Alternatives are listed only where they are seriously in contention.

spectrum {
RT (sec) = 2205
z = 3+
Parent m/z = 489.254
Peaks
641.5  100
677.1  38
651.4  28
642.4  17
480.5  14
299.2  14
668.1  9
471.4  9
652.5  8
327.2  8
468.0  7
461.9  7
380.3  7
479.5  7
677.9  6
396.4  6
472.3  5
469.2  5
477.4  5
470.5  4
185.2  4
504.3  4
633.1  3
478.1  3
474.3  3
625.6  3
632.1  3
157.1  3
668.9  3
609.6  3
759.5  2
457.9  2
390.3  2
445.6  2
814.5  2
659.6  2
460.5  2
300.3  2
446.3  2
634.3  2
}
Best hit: LASRPQGDM[Oxidation]SLFK (prob. 85%)
Monoisotopic mass: 1464.7395 Da; Measured neutral mass: 1464.740 Da; Order taken from the database: S3-P5, G7-K13
Peak annotations: 157.1 is a2, 185.2 is b2, 327.2 is b6^2, 471.4 is y8^2, 641.5 is y11^2 or y5, 651.4 is b12-18^2, 668.1 is y12-18^2, 677.1 is y12^2

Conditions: Source organism: Clostridioides difficile 050-P50-2011. Conditions of this sample: material: cells (cytoplasmic proteome); genotype: wild type; treatment: low iron; dose: 0.2 µM iron; time: exponential growth phase; medium: Clostridium difficile minimal medium (CDMM). The proteins had been digested by trypsin. Setup: LTQ Orbitrap Elite, CID. Fragments were measured at unit resolution, so match them within 0.5 m/z.